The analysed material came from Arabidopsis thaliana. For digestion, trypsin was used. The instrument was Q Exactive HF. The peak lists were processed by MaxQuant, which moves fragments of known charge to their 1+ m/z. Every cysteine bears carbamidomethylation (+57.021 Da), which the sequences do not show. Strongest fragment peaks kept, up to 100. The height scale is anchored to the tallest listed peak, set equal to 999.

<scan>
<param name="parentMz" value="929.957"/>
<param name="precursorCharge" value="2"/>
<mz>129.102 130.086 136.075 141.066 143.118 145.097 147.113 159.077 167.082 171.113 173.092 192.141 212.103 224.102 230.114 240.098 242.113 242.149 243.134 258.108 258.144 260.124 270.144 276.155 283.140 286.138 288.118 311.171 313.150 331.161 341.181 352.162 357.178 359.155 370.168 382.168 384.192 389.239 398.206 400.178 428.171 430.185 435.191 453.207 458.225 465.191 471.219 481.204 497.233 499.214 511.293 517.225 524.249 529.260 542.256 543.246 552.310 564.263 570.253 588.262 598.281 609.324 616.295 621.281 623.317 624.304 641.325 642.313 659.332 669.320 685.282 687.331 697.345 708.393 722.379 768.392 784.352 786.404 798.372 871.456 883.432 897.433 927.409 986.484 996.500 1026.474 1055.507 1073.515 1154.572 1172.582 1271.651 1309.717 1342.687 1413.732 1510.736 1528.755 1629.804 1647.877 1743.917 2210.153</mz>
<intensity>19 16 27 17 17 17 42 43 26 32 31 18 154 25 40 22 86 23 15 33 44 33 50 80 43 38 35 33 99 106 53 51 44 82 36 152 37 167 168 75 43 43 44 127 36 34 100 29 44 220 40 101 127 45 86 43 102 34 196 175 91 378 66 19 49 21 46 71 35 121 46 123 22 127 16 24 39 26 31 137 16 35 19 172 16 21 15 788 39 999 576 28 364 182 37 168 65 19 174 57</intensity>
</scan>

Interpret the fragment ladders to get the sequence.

Precursor m/z = 929.957, charge = 2+, neutral mass = 1857.899 Da.

y series, C-terminal residue first, counted from water plus a proton (19.018):
y1 147.113: +128.095 = K
y2 276.155: +129.042 = E
y3 389.239: +113.084 = L/I
y5 609.324: +220.085 = a gap (could be G + Y, in either order)
y6 708.393: +99.069 = V
y7 871.456: +163.063 = Y
y8 986.484: +115.028 = D
y9 1073.515: +87.031 = S
y10 1172.582: +99.067 = V
y11 1271.651: +99.069 = V
y12 1342.687: +71.036 = A
y13 1413.732: +71.045 = A
y14 1528.755: +115.023 = a mass that would fit D
y15 1629.804: +101.049 = T
From the last y ion to the whole peptide (MH+): 229.10 = a gap (could be Q + T, in either order)

b ladder from the N-terminus, baseline proton = 1.007:
b2 159.077: +158.070 = a gap (could be A + S, or G + T, in either order)
b3 230.114: +71.037 = A
b4 331.161: +101.047 = T
b(n) 517.225: +186.064 = a gap (could be W, or A + D, or E + G, in either order)
b(n) 588.262: +71.037 = A
b(n) 687.331: +99.069 = V
b(n) 786.404: +99.073 = V

Partial sequence: {158.070}AT{115.023}AAVVSDYV{220.085}LEK. L = Leu or Ile.

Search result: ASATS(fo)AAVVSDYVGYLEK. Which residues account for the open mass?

158.070: AS, 158.069 by calculation
115.023: S(fo), 115.027 by calculation
220.085: GY, 220.085 by calculation
The peptide's calculated mass is 1857.900 Da.

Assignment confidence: good
Peak assignments: y_1-H2O = 129.10, y_1-NH3 = 130.09, imm Y = 136.08, b_2-H2O = 141.07, int(AV-CO) = 143.12, int(AT-CO) = 145.10, y_1 = 147.11, b_2 = 159.08, int(AV) = 171.11, int(AT) = 173.09, b_3-H2O = 212.10, b_3 = 230.11, int(S(fo)AA-H2O) = 240.10, int(SAT-H2O) = 242.11, int(AAV) = 242.15, int(LE) = 243.13, int(S(fo)AA) = 258.11, y_2-H2O = 258.14, int(SAT) = 260.12, y_2 = 276.16, int(ATS(fo)) = 288.12, b_4-H2O = 313.15, b_4 = 331.16, int(S(fo)AAV) = 357.18, int(ATS(fo)A) = 359.16, y_3 = 389.24, b_6-H2O = 499.21, b_6 = 517.23, b_7-H2O = 570.25, b_7 = 588.26, y_5 = 609.32, a_8 = 659.33, b_8-H2O = 669.32, b_8 = 687.33, y_6 = 708.39, b_9-H2O = 768.39, b_9 = 786.40, y_7 = 871.46, y_8 = 986.48, y_9-H2O = 1055.51, y_9 = 1073.52, y_10-H2O = 1154.57, y_10 = 1172.58, y_11 = 1271.65, y_12 = 1342.69, y_13 = 1413.73, y_14-H2O = 1510.74, y_14 = 1528.76, y_15 = 1629.80